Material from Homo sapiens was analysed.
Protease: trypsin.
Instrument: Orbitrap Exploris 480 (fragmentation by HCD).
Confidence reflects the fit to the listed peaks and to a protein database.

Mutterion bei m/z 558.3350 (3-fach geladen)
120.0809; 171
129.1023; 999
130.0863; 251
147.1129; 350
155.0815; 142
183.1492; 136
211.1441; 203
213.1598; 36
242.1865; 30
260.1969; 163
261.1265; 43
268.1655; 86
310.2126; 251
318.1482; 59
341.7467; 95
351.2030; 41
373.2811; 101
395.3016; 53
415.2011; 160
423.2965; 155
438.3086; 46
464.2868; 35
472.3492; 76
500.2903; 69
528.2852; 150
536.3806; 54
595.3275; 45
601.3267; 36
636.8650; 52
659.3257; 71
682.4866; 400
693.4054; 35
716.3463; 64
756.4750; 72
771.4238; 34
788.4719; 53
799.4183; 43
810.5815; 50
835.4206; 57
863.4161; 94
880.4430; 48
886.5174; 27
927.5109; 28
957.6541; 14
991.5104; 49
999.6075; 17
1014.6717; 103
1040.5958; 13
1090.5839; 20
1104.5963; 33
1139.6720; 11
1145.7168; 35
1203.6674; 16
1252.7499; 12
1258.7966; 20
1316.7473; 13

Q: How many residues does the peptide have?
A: 15 residues long.

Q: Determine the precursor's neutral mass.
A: 1671.983 Da. Working: subtract the proton mass 1.00728 from the m/z, then multiply by 3.

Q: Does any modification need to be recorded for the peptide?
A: Yes: oxidation on M4.

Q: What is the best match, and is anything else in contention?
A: PGLM[+15.9949]LMGFKPLVLLK
Confidence in the match: 99%

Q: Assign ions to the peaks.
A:
m/z 147.11: y1
m/z 260.20: y2
m/z 373.28: y3
m/z 472.35: y4
m/z 682.49: y6
m/z 341.75: y6(2+)
m/z 810.58: y7
m/z 957.65: y8
m/z 1014.67: y9
m/z 1145.72: y10
m/z 1258.80: y11
m/z 788.47: y14(2+)
m/z 155.08: b2
m/z 268.17: b3
m/z 415.20: b4
m/z 528.29: b5
m/z 659.33: b6
m/z 716.35: b7
m/z 863.42: b8
m/z 991.51: b9
m/z 601.33: b11(2+)
m/z 129.10: y1-H2O
m/z 130.09: y1-NH3
m/z 242.19: y2-H2O
m/z 756.48: y14-CH4SO(2+)
m/z 351.20: b4-CH4SO
m/z 464.29: b5-CH4SO
m/z 595.33: b6-CH4SO
m/z 799.42: b8-CH4SO
m/z 927.51: b9-CH4SO
m/z 500.29: a5
m/z 835.42: a8
m/z 183.15: int PL-CO
m/z 211.14: int PL
m/z 213.16: int LV
m/z 261.13: int LM[+15.9949]
m/z 310.21: int PLV
m/z 318.15: int GLM[+15.9949]
m/z 423.30: int PLVL
m/z 438.31: int KPLV
m/z 536.38: int PLVLL
m/z 120.08: Imm-F